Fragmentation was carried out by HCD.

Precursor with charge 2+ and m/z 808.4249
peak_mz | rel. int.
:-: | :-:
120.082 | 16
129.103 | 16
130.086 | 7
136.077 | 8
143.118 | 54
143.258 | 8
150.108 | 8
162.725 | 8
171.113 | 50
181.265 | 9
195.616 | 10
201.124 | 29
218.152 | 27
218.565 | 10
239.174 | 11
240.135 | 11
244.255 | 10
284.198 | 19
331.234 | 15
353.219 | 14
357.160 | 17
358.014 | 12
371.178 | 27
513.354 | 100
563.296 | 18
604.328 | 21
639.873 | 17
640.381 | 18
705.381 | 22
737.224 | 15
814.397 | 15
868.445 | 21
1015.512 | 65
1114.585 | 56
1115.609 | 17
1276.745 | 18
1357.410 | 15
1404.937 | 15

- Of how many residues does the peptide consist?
  Peptide length = 15 residues.

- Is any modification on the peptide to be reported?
  No.

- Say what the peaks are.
  120.082: F immonium; 129.103: y1-H2O; 130.086: y1-NH3; 136.077: Y immonium; 143.118: a2; 171.113: b2; 201.124: y2-NH3; 218.152: y2; 284.198: b3; 331.234: y3; 353.219: b4-H2O; 604.328: y6; 705.381: y7; 868.445: y8; 1015.512: y9; 1114.585: y10

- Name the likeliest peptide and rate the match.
  * GILSMVFYTDSAIAK 0.99